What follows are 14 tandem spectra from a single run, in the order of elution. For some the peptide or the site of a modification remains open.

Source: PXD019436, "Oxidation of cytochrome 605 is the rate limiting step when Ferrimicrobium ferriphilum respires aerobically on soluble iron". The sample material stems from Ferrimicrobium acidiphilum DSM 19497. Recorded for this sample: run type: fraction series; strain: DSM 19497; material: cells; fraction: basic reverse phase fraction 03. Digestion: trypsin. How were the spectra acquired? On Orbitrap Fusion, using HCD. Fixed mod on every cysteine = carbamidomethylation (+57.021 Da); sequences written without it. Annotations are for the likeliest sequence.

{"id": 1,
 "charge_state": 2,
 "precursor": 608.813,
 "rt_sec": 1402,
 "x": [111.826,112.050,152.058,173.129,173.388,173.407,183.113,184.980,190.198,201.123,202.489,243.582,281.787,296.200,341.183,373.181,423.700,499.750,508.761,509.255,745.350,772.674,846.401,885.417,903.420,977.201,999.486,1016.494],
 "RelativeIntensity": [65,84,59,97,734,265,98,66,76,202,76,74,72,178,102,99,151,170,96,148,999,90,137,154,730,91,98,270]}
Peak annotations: y(6) = 745.350 | y(6)++ = 373.181 | y(7) = 846.401 | y(7)++ = 423.700 | y(8) = 903.420 | y(9) = 1016.494 | y(9)++ = 508.761 | b(2) = 201.123 | y(8)-H2O = 885.417 | y(9)-NH3 = 999.486 | y(9)-H2O++ = 499.750 | b(2)-H2O = 183.113 | b(3)-H2O = 296.200 | a(2) = 173.129
Sequence: VTIGTPEENTR [0.90]
Mods: none | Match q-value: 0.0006 | Taxon: Ferrimicrobium acidiphilum

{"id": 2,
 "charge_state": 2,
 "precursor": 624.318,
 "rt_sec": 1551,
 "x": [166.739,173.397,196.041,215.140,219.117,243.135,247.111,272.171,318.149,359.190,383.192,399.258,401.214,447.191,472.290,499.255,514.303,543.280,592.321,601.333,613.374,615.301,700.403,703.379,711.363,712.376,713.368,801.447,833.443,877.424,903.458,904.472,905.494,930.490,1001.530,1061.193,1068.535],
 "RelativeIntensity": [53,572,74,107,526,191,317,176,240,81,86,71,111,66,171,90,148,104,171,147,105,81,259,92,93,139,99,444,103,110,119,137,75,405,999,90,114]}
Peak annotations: y(2) = 272.171 | y(3) = 401.214 | y(4) = 514.303 | y(5) = 613.374 | y(6) = 700.403 | y(7) = 801.447 | y(8) = 930.490 | y(9) = 1001.530 | b(2) = 247.111 | b(3) = 318.149 | b(4) = 447.191 | b(4)-CH4SO = 383.192 | a(2) = 219.117 | parent-CH4SO++ = 592.321 | int. IE-CO = 215.140 | int. IE = 243.135
Sequence: M(+15.99)VAETSVIEPR [0.99]
Mods: oxidation on M1 | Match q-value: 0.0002 | Taxon: Ferrimicrobium acidiphilum

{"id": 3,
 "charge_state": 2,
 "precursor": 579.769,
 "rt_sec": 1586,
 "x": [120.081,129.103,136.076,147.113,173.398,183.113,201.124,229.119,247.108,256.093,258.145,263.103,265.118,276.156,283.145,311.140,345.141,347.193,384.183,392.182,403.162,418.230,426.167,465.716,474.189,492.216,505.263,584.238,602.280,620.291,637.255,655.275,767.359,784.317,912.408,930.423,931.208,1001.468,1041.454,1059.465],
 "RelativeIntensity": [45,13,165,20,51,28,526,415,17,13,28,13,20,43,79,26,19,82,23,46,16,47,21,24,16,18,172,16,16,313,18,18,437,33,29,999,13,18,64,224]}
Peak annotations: y(1) = 147.113 | y(2) = 276.156 | y(3) = 347.193 | y(4) = 418.230 | y(5) = 505.263 | y(6) = 620.291 | y(7) = 767.359 | y(7)++ = 384.183 | y(8) = 930.423 | y(8)++ = 465.716 | y(9) = 1059.465 | b(2) = 229.119 | b(3) = 392.182 | y(1)-H2O = 129.103 | y(2)-H2O = 258.145 | y(6)-H2O = 602.280 | y(8)-H2O = 912.408 | y(9)-H2O = 1041.454 | a(2) = 201.124 | int. FD = 263.103 | int. YF-CO = 283.145 | int. YF = 311.140 | int. DSAA = 345.141 | int. YFD = 426.167 | imm. F = 120.081 | imm. Y = 136.076
Sequence: VEYFDSAAEK [0.99]
Mods: none | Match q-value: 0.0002 | Taxon: Ferrimicrobium acidiphilum

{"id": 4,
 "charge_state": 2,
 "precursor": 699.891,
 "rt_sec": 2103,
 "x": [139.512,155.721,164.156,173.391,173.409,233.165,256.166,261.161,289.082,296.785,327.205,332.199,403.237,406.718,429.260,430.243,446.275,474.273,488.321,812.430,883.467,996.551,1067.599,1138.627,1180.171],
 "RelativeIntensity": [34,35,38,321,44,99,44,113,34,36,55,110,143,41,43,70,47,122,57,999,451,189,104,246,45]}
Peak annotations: y(4) = 430.243 | y(8) = 812.430 | y(8)++ = 406.718 | y(9) = 883.467 | y(10) = 996.551 | y(11) = 1067.599 | y(12) = 1138.627 | b(2) = 261.161 | b(3) = 332.199 | b(4) = 403.237 | a(2) = 233.165 | int. AAL = 256.166 | int. AALA = 327.205
Sequence: IFAALAPGVESAPR [0.90]
Mods: none | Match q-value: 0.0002 | Taxon: Ferrimicrobium acidiphilum

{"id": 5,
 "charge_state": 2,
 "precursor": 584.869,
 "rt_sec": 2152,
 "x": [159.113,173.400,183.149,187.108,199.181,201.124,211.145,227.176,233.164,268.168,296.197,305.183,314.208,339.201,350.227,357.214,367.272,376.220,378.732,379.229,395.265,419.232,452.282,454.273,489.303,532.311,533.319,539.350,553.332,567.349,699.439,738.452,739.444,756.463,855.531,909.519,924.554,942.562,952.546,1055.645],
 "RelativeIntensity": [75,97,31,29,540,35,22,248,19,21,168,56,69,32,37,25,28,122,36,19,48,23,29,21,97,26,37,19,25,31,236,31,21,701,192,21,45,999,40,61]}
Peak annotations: y(3) = 305.183 | y(4) = 376.220 | y(5) = 489.303 | y(7) = 699.439 | y(7)++ = 350.227 | y(8) = 756.463 | y(8)++ = 378.732 | y(9) = 855.531 | y(10) = 942.562 | y(11) = 1055.645 | b(2) = 227.176 | b(3) = 314.208 | b(6) = 567.349 | y(2)-NH3 = 187.108 | y(8)-H2O = 738.452 | y(8)-NH3 = 739.444 | y(10)-H2O = 924.554 | b(3)-H2O = 296.197 | b(4)-H2O = 395.265 | b(5)-H2O = 452.282 | a(2) = 199.181 | int. PI-CO = 183.149 | int. LS = 201.124 | int. PI = 211.145 | int. GPI = 268.168 | int. LSVG = 357.214 | int. PIIATG = 553.332
Sequence: LLSVGPIIATGK [0.99]
Mods: none | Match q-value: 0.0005 | Taxon: Ferrimicrobium acidiphilum

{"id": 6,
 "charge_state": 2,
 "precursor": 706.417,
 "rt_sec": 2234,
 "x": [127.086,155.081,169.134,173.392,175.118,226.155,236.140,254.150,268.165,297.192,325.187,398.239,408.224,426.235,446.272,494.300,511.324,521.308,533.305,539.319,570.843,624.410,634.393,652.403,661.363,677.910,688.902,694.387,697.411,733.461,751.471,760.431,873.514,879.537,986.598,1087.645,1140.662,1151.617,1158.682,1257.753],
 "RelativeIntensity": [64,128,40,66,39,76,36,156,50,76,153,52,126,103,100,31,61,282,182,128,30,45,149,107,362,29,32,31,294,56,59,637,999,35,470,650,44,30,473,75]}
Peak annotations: y(1) = 175.118 | y(4) = 446.272 | y(5) = 533.305 | y(6) = 661.363 | y(7) = 760.431 | y(8) = 873.514 | y(9) = 986.598 | y(10) = 1087.645 | y(11) = 1158.682 | y(12) = 1257.753 | y(13)++ = 677.910 | b(2) = 155.081 | b(3) = 254.150 | b(4) = 325.187 | b(5) = 426.235 | b(6) = 539.319 | b(7) = 652.403 | b(8) = 751.471 | b(9) = 879.537 | y(11)-H2O++ = 570.843 | b(3)-H2O = 236.140 | b(5)-H2O = 408.224 | b(6)-H2O = 521.308 | b(7)-H2O = 634.393 | b(8)-H2O = 733.461 | a(2) = 127.086 | a(3) = 226.155 | a(4) = 297.192 | a(5) = 398.239 | a(6) = 511.324 | a(7) = 624.410 | parent-H2O++ = 697.411 | int. PVA = 268.165
Sequence: GPVATILVQSGTLR [0.99]
Mods: none | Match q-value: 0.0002 | Taxon: Ferrimicrobium acidiphilum

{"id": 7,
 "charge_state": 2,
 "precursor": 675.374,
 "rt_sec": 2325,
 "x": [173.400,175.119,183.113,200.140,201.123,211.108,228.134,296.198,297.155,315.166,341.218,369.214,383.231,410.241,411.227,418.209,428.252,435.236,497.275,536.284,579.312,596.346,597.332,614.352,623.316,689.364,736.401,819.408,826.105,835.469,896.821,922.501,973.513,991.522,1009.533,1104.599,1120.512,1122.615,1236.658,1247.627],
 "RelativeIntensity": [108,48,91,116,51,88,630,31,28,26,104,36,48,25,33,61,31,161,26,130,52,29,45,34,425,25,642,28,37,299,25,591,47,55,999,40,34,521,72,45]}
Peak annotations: y(1) = 175.119 | y(3) = 435.236 | y(4) = 536.284 | y(5) = 623.316 | y(6) = 736.401 | y(7) = 835.469 | y(8) = 922.501 | y(9) = 1009.533 | y(10) = 1122.615 | y(11) = 1236.658 | b(2) = 228.134 | b(3) = 341.218 | b(4) = 428.252 | b(6) = 614.352 | y(3)-NH3 = 418.209 | y(9)-H2O = 991.522 | y(10)-H2O = 1104.599 | b(2)-NH3 = 211.108 | b(4)-H2O = 410.241 | b(4)-NH3 = 411.227 | b(5)-H2O = 497.275 | b(6)-H2O = 596.346 | a(2) = 200.140 | int. LS-H2O = 183.113 | int. LS = 201.123 | int. NLS-H2O = 297.155 | int. NLS = 315.166
Sequence: LNLSSVLSTPYR [0.99]
Mods: none | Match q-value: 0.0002 | Taxon: Ferrimicrobium acidiphilum

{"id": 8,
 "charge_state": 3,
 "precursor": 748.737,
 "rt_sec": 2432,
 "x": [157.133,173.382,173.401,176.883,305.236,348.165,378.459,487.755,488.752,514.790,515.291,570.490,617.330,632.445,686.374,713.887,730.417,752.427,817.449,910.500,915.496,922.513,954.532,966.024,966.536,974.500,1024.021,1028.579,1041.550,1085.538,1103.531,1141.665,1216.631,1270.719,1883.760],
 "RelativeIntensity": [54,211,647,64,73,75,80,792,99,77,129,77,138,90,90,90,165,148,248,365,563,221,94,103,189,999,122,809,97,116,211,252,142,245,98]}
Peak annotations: y(5) = 617.330 | y(6) = 730.417 | y(8) = 974.500 | y(8)++ = 487.755 | y(9) = 1103.531 | y(10) = 1216.631 | b(7) = 752.427 | b(8) = 915.496 | b(9) = 1028.579 | b(9)++ = 514.790 | b(10) = 1141.665 | b(11) = 1270.719 | y(8)-CH4SO = 910.500 | y(9)-H2O = 1085.538
Sequence: IIHSSTLYLIEPM(+15.99)IELAER [0.90]
Mods: oxidation on M13 | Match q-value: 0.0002 | Taxon: Ferrimicrobium acidiphilum

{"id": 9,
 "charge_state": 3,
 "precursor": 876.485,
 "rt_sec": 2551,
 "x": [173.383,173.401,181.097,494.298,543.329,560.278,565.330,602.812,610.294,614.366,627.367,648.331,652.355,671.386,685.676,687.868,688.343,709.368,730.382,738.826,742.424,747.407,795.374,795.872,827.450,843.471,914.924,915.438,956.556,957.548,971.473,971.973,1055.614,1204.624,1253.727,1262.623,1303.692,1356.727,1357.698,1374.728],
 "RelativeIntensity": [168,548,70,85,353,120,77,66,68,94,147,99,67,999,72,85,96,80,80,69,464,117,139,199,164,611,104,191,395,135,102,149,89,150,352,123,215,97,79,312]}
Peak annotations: y(5) = 543.329 | y(6) = 614.366 | y(7) = 671.386 | y(8) = 742.424 | y(9) = 843.471 | y(10) = 956.556 | y(13) = 1253.727 | y(13)++ = 627.367 | b(6) = 648.331 | b(7) = 747.407 | b(12) = 1204.624 | b(13) = 1303.692 | b(14) = 1374.728 | b(7)-NH3 = 730.382 | b(14)-H2O = 1356.727 | b(14)-NH3 = 1357.698
Sequence: LTNGVYVGLTEGVAPTVLTAGAPAVTR [0.90]
Mods: none | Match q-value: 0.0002 | Taxon: Ferrimicrobium acidiphilum

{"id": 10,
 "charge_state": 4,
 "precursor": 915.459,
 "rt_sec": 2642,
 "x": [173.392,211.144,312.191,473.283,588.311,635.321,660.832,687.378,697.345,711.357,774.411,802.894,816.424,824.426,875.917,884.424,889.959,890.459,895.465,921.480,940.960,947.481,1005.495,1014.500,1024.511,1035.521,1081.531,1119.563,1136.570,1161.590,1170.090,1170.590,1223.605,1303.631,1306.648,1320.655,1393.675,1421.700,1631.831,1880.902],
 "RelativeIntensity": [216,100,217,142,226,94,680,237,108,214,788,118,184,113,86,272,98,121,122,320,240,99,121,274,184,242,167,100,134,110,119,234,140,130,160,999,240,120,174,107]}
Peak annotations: y(4) = 473.283 | y(5) = 588.311 | y(6) = 687.378 | y(7) = 774.411 | y(8) = 921.480 | y(9) = 1035.521 | y(10) = 1136.570 | y(11) = 1223.605 | y(12) = 1320.655 | y(12)++ = 660.832 | y(13) = 1421.700 | y(13)++ = 711.357 | y(15) = 1631.831 | y(15)++ = 816.424 | y(16)++ = 889.959 | b(8) = 824.426 | b(9) = 895.465 | b(10) = 1024.511 | b(11) = 1081.531 | b(14) = 1306.648 | b(15) = 1393.675 | b(15)++ = 697.345 | b(17)++ = 802.894 | b(18)++ = 884.424 | b(19) = 1880.902 | b(19)++ = 940.960 | b(20)++ = 1014.500 | b(22)++ = 1119.563 | b(23)++ = 1170.090 | y(12)-NH3 = 1303.631 | b(2)-NH3 = 211.144 | b(18)-NH3++ = 875.917 | b(20)-H2O++ = 1005.495 | b(23)-NH3++ = 1161.590 | int. PLT = 312.191 | int. PNYIF = 635.321 | y(16)++ iso1 = 890.459 | b(23)++ iso1 = 1170.590
Sequence: VKGGTAYFAEGPGASPNYIFPLTPSTNFSVDNLAR [0.99]
Mods: none | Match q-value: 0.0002 | Taxon: Ferrimicrobium acidiphilum

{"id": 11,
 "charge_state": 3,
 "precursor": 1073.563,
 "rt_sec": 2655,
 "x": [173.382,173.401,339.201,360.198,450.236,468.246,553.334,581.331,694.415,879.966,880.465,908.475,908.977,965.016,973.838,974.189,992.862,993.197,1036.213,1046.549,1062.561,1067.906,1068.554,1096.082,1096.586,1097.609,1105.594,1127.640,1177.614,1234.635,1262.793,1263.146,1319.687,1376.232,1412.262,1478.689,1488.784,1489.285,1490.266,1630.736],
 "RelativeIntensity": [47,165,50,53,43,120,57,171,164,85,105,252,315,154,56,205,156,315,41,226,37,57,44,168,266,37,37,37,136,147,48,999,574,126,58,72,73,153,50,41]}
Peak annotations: y(3) = 360.198 | y(16)++ = 879.966 | y(17)++ = 908.475 | y(18)++ = 965.016 | y(19)++ = 1046.549 | y(20)++ = 1096.082 | y(21)++ = 1177.614 | y(22)++ = 1234.635 | y(23)++ = 1263.146 | y(24)++ = 1319.687 | y(25)++ = 1376.232 | y(28)++ = 1488.784 | y(28)+++ = 992.862 | b(5) = 468.246 | b(6) = 581.331 | b(7) = 694.415 | b(5)-H2O = 450.236 | a(6) = 553.334 | int. GPAL = 339.201 | y(16)++ iso1 = 880.465 | y(17)++ iso1 = 908.977 | y(28)+++ iso1 = 993.197 | y(20)++ iso1 = 1096.586 | y(28)++ iso1 = 1489.285
Sequence: IEGPALIGNYVYLGPGTEIRPYTVLGDNAR [0.90]
Mods: none | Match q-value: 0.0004 | Taxon: Ferrimicrobium acidiphilum

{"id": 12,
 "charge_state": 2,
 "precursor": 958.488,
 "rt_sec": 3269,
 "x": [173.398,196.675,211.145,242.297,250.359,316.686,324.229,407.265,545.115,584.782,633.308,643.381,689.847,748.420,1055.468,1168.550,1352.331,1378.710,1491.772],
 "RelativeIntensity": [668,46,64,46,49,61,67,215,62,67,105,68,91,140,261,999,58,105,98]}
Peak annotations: y(7) = 748.420 | b(10) = 1055.468 | b(11) = 1168.550 | b(11)++ = 584.782 | b(12)++ = 633.308 | b(13) = 1378.710 | b(13)++ = 689.847 | b(14) = 1491.772 | int. IP = 211.145 | int. IIP = 324.229 | int. PILTFA = 643.381
Sequence: HGGLMADEMIIPILTFAS [0.90]
Mods: none | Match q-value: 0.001 | Taxon: Ferrimicrobium acidiphilum

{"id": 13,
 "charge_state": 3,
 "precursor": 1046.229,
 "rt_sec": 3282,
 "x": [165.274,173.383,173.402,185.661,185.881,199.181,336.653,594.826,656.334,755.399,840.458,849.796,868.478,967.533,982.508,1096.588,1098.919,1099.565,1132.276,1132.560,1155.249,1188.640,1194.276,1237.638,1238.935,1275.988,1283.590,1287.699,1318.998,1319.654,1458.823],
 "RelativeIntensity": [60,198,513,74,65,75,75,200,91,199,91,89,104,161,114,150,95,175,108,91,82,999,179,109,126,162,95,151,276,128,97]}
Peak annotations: y(11) = 1188.640 | y(11)++ = 594.826 | y(12) = 1287.699 | b(7) = 656.334 | b(8) = 755.399 | b(9) = 868.478 | b(10) = 967.533 | b(11) = 1096.588
Sequence: IGEDVAAVIVEPVAANMGLVPASAGFLQELR [0.60]

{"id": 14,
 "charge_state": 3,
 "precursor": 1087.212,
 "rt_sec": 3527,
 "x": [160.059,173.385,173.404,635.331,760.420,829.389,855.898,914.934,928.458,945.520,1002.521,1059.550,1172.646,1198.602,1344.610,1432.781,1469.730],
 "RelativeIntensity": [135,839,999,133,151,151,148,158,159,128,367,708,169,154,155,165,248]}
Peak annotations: y(8) = 760.420 | y(10) = 945.520 | y(11) = 1002.521 | y(12) = 1059.550 | y(13) = 1172.646 | y(15) = 1432.781 | b(8) = 829.389 | b(9) = 928.458 | b(13) = 1344.610
Sequence: DPADVLAM(+15.99)VADTEPTWVFLLGGNAGEVLGASK [0.90]
Mods: oxidation on M8 | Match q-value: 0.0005 | Taxon: Ferrimicrobium acidiphilum